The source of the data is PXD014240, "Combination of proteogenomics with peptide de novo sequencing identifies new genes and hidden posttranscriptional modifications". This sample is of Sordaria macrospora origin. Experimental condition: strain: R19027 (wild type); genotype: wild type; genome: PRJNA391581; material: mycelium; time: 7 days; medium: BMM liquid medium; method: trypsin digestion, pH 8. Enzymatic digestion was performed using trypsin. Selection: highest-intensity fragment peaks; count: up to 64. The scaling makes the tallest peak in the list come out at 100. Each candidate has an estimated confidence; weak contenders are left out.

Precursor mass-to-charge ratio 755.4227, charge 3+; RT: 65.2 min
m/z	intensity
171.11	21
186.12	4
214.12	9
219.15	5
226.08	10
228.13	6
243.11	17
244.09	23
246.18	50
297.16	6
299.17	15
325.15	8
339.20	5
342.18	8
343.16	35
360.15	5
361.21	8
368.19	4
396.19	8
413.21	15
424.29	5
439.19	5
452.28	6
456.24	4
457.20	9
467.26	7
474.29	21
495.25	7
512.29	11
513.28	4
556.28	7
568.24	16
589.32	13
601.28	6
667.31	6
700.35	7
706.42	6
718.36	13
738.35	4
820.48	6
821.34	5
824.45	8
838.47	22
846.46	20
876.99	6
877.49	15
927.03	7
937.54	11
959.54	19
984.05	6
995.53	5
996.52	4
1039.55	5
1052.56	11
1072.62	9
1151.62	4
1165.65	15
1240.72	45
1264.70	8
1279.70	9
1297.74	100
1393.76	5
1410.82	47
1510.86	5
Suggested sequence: AVQNVNEVIGPALIKEN[Deamidated]IDVK
Conf.: 0.99
PTMs: deamidation on N17
Calculated monoisotopic mass: 2263.2424 Da
Precursor error: +1.7 ppm
Measured neutral mass: 2263.246 Da
Stretches of unproven order: A1-V2, N6-V8, P11-A12, V20-K21
Labelled peaks:
171.11	21	b2
186.12	4	internal-NV-28
214.12	9	internal-NV
219.15	5	unknown
226.08	10	internal-NE-18
228.13	6	internal-VQ
243.11	17	internal-QN
244.09	23	internal-NE
246.18	50	y2
297.16	6	unknown
299.17	15	b3
325.15	8	internal-VNE-18
339.20	5	internal-IGPA
342.18	8	internal-VQN
343.16	35	internal-VNE
360.15	5	unknown
361.21	8	y3
368.19	4	unknown
396.19	8	b4-17
413.21	15	b4
424.29	5	unknown
439.19	5	unknown
452.28	6	unknown
456.24	4	unknown
457.20	9	internal-NVNE
467.26	7	unknown
474.29	21	y4
495.25	7	b5-17
512.29	11	b5
513.28	4	unknown
556.28	7	unknown
568.24	16	unknown
589.32	13	y5
601.28	6	unknown
667.31	6	unknown
700.35	7	y6-18
706.42	6	unknown
718.36	13	y6
738.35	4	b7-17
820.48	6	unknown
821.34	5	unknown
824.45	8	unknown
838.47	22	b16^2
846.46	20	y7
876.99	6	y16^2
877.49	15	unknown
927.03	7	unknown
937.54	11	unknown
959.54	19	y8
984.05	6	unknown
995.53	5	unknown
996.52	4	unknown
1039.55	5	unknown
1052.56	11	unknown
1072.62	9	y9
1151.62	4	unknown
1165.65	15	unknown
1240.72	45	y11
1264.70	8	unknown
1279.70	9	unknown
1297.74	100	y12
1393.76	5	unknown
1410.82	47	y13
1510.86	5	unknown